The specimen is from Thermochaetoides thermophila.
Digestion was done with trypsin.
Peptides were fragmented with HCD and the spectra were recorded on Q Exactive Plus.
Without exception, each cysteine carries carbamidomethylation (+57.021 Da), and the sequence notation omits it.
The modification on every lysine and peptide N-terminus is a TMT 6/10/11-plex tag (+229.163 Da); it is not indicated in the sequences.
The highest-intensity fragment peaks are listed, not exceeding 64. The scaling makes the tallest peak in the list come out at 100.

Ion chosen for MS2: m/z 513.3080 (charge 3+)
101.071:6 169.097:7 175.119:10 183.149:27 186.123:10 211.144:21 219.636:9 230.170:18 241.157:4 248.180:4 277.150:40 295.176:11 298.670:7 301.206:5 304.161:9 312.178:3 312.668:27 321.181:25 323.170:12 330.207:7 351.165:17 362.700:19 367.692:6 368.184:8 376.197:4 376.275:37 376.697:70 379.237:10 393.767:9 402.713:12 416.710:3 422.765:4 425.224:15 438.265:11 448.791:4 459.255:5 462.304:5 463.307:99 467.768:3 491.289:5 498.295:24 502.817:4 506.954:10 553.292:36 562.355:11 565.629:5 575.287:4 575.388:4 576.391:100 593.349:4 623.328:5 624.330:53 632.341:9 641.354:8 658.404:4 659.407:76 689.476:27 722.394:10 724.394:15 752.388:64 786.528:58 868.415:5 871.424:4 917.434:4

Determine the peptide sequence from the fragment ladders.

Taking the precursor at m/z 513.3080 with its charge of 3+, we get a neutral mass of 1536.902 Da.

Series: y; read from: C-terminus; start: water plus a proton (19.018):
y1 376.275: +357.257 = K(+229.16)
y2 463.307: +87.032 = S
y3 576.391: +113.084 = L/I
y4 689.476: +113.085 = L/I
y5 786.528: +97.052 = P
From the final y ion to the whole peptide (MH+): 751.38 = a gap (residues unknown)

Start at 1.007 (a proton) and follow the b series from the N-terminus:
b1 301.206: +300.199 = A with the terminal +229.16
b2 438.265: +137.059 = H
b3 553.292: +115.027 = D
b4 624.330: +71.038 = A
b5 752.388: +128.058 = Q

The peptide assignment is AHDAQPLISK, for which the calculated mass is 1536.903 Da. Note that the steps do not separate L from I.

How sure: 99%
Ions assigned:
576.391,y3+
463.307,y2+
376.697,b5++
752.388,b5+
786.528,y5+
624.330,b4+
277.150,b3++
376.275,y1+
553.292,b3+
689.476,y4+
312.668,b4++
183.149,PL-CO internal
211.144,PL internal
230.170,cleaved tag
724.394,a5+
425.224,b6++
438.265,b2+
393.767,y5++
219.636,b2++
368.184,b5-NH3++
367.692,b5-H2O++
101.071,imm. Q
301.206,b1+
448.791,y6-H2O++
416.710,b6-NH3++